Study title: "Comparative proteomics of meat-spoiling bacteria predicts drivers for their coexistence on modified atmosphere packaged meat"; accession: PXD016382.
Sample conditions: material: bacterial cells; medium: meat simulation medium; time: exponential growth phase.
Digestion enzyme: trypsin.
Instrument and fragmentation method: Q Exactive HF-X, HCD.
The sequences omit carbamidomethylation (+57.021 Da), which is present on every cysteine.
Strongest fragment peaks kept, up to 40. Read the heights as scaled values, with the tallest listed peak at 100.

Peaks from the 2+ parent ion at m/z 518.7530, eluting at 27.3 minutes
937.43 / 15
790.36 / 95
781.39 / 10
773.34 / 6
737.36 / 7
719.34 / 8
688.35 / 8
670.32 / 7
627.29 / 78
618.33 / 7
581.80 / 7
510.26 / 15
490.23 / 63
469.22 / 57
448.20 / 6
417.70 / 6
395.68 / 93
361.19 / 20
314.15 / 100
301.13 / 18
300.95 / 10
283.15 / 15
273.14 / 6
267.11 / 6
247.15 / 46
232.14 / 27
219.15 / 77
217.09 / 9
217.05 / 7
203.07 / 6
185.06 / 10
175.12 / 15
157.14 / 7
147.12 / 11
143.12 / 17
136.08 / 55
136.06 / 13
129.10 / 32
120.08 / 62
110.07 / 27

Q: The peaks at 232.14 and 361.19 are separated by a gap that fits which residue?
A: Here the gap is 129.05, a match for glutamate (E) with its residue mass of 129.04.

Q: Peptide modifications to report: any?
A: Modifications to report: none.

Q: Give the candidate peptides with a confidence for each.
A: VFYHEEGR 99%

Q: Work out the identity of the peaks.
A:
- y5++, 314.15
- y6+, 790.36
- y6++, 395.68
- y5+, 627.29
- a2+, 219.15
- y4+, 490.23
- imm. F, 120.08
- y7++, 469.22
- imm. Y, 136.08
- b2+, 247.15
- imm. H, 110.07
- y2+, 232.14
- y3+, 361.19
- YH internal, 301.13
- y1+, 175.12
- y7+, 937.43
- YH-CO internal, 273.14
- FYH internal, 448.20
- HE internal, 267.11
- y6-NH3+, 773.34

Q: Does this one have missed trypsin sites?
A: No site was missed.

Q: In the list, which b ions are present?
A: b2.